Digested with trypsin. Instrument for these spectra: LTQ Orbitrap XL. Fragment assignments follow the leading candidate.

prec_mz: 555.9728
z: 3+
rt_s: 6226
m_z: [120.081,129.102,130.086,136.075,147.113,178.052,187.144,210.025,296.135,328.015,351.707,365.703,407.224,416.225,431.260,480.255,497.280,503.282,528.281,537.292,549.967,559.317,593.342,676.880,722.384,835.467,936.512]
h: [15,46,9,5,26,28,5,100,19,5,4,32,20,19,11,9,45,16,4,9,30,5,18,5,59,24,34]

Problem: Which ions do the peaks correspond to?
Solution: y1 147.113, y4 431.260, y5 559.317, y6 722.384, y7 835.467, y8 936.512, y9^2+ 537.292, y13^3+ 503.282, b3 296.135, b5 480.255, b6 593.342, b7^2+ 365.703, b8^2+ 416.225, y1-18 129.102, y1-17 130.086, y9-18^2+ 528.281, y12-18^2+ 676.880, b8-18^2+ 407.224, prec-18^3+ 549.967, imm Y 136.075

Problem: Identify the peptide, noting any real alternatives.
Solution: TGHALLHTLYQGNLK 0.99